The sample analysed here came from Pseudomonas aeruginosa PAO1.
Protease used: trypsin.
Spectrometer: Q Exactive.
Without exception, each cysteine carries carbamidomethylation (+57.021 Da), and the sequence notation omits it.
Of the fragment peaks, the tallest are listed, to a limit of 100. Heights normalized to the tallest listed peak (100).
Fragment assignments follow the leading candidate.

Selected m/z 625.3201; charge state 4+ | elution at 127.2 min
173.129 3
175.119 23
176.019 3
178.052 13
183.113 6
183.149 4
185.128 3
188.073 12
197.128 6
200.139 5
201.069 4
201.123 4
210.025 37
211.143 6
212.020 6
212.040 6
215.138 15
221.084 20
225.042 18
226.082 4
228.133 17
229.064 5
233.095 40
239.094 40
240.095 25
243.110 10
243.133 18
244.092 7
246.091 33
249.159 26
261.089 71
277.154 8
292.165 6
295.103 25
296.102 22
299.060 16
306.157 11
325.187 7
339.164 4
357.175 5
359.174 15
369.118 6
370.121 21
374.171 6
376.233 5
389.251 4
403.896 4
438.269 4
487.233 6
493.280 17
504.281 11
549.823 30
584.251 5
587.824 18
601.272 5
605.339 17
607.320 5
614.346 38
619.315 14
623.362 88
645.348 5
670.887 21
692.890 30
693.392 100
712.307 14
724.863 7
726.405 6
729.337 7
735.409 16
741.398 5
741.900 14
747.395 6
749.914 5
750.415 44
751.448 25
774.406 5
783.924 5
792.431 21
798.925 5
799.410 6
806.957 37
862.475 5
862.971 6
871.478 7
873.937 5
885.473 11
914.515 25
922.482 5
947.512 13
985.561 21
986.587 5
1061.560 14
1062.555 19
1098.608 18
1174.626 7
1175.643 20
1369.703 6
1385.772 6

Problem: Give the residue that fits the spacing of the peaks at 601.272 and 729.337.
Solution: The interval measures 128.065 and matches glutamine (Q), residue mass 128.059.

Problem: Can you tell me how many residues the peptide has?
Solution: 20 residues.

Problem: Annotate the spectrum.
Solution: 175.119: y1, 389.251: y3, 623.362: y5, 376.233: y6^2+, 914.515: y7, 985.561: y8, 493.280: y8^2+, 549.823: y9^2+, 614.346: y10^2+, 670.887: y11^2+, 735.409: y12^2+, 792.431: y13^2+, 885.473: y14^2+, 246.091: b2, 359.174: b3, 487.233: b4, 601.272: b5, 729.337: b6, 605.339: y10-H2O^2+, 726.405: y12-H2O^2+, 783.924: y13-NH3^2+, 229.064: b2-NH3, 584.251: b5-NH3, 712.307: b6-NH3, 339.164: NEL-H2O internal, 357.175: NEL internal

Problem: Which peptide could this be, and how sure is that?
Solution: MNIQNQWNELELAYKPHLTR, probability 99%

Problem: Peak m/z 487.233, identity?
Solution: Assignment for m/z 487.233: b4, i.e. the first 4 residues (MNIQ), charge 1+.

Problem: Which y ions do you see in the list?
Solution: y1, y3, y5, y6, y7, y8, y9, y10, y11, y12, y13 and y14.